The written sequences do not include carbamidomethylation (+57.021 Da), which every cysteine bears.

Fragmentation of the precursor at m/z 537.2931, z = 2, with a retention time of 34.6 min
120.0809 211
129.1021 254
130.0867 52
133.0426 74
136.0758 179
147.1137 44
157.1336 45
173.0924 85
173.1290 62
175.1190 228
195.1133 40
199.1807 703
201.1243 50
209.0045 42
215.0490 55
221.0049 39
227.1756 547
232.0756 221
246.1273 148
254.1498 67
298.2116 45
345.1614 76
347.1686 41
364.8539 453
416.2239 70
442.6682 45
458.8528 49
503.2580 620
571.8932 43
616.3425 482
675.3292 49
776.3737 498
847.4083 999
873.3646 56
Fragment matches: y2 173.0924; y4 416.2239; y5 503.2580; y6 616.3425; y7 776.3737; y8 847.4083; b2 227.1756; b3 298.2116; a2 199.1807; internal IS-CO 173.1290; internal IS 201.1243; internal AC 232.0756; internal LAC 345.1614; imm. C(cam) 133.0426
Peptide candidates:
#1 LLACISSRPG (99%)
Precursor error: +1.6 ppm
Explained intensity: 68%
Observed mass: 1072.572 Da
Termini: one end was not made by the enzyme
Stretches of unproven order: S7-R8, P9-G10

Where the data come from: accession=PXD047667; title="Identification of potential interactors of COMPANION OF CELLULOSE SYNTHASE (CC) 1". The sample was obtained from Arabidopsis thaliana. Recorded for this sample: material: seedlings; time: 10 days growth; medium: liquid half-strength Murashige and Skoog with 1% sucrose; extract: microsomal fraction, anti-GFP immunoprecipitation. The protease used was trypsin. Instrument: Q Exactive HF (fragmentation by HCD).